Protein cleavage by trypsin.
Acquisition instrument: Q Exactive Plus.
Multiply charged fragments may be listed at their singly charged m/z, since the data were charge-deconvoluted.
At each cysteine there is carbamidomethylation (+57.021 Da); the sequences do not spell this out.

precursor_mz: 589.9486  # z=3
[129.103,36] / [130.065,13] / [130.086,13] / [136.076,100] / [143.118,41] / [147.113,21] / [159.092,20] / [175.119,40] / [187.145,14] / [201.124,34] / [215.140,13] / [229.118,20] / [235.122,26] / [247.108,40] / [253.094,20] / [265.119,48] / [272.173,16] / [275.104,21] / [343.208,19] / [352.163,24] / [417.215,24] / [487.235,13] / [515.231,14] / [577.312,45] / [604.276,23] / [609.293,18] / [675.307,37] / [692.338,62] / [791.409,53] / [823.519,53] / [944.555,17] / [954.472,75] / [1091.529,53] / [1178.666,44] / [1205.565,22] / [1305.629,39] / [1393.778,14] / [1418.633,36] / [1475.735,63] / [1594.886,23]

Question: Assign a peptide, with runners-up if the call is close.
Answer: EYGIVDHYVDSFAPR
Confidence: confident, 99%

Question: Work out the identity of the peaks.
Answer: 136.08 [immonium Y] | 175.12 [y1] | 253.09 [internal DH] | 265.12 [a2] | 272.17 [y2] | 275.10 [b2-H2O] | 343.21 [y3] | 352.16 [internal VDH] | 515.23 [internal VDHY] | 577.31 [y5] | 675.31 [y6-NH3] | 692.34 [y6] | 791.41 [y7] | 954.47 [y8] | 1091.53 [y9] | 1305.63 [y11] | 1475.74 [y13]